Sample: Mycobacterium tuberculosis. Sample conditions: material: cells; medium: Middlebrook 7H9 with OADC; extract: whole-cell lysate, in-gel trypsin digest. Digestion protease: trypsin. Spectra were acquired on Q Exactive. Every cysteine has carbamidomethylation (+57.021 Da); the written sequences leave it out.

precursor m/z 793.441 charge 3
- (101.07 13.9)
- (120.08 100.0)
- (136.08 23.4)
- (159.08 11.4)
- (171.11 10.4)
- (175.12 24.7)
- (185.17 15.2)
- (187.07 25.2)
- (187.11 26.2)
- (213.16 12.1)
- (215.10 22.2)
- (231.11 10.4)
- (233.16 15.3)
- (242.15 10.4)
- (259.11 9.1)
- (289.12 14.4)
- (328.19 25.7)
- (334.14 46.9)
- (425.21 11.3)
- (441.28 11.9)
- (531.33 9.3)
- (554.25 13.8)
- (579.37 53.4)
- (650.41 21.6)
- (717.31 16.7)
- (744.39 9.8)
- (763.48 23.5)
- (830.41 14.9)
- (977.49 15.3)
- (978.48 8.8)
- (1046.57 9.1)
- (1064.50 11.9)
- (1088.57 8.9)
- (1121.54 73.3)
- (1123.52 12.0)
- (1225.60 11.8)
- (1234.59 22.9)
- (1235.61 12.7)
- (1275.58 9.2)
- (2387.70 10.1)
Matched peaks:
- y1 +R, 175.12
- y5, 579.37
- y6 +A, 650.41
- y7 +L, 763.48
- b2 +DV, 215.10
- b3 +L, 328.19
- b4 +L, 441.28
- a2, 187.11
- Imm-Q, 101.07
- Imm-Y, 136.08
Hits:
#1 DVLLDVADRYDLQVLAPPIPR | highly likely
PTMs: none; Molecular formula: C108H176N28O32; Cleavages seen: 7 of 20; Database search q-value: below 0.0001; Measured neutral mass: 2377.301 Da; Stretches of unproven order: D1-V2, D5-V14, P17-P20